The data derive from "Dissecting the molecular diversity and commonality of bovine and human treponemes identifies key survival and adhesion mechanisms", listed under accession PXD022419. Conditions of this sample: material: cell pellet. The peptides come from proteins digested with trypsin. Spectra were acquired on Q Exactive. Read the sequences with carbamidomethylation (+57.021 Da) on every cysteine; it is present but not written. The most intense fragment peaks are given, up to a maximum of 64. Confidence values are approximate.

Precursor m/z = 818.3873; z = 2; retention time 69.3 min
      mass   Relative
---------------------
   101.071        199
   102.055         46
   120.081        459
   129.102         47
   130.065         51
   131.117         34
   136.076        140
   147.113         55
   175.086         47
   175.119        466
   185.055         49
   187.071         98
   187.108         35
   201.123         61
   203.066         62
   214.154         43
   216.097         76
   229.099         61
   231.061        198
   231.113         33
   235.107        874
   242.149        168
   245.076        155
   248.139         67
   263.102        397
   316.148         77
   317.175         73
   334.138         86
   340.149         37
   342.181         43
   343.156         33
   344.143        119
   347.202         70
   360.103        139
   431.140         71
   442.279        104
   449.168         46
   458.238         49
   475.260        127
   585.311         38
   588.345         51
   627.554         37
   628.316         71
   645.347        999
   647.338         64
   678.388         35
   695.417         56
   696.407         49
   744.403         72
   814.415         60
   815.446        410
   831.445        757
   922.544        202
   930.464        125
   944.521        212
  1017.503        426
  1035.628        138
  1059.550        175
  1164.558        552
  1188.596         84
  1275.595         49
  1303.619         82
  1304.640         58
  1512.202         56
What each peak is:
175.119	y1
645.347	y5
744.403	y6
815.446	y7
930.464	y8
1017.503	y9
1164.558	y10
231.061	b2
344.143	b3
628.316	y5-17
1275.595	y11-17
203.066	a2
316.148	a3
187.071	internal-DA
214.154	internal-LQ-28
229.099	internal-PM
235.107	internal-FS
242.149	internal-LQ
101.071	immonium Q
102.055	immonium E
120.081	immonium F
Peptide call: DDLQFSDAVPMLER
Estimated confidence: very strong, 99%
Theoretical neutral mass: 1634.7610 Da
Bonds covered: 9 of 13
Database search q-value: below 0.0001
Precursor neutral mass: 1634.760 Da
Order not fixed by the main ion series: P10-E13
Likely also present: DFADEDIWGIQTAR, 2+, precursor 818.88. Ions: b2 263.102, b3 334.138, y3 347.202, b4 449.168, y4 475.260, y5 588.345, y7 831.445, y9 1059.550, y10 1188.596, y11 1303.619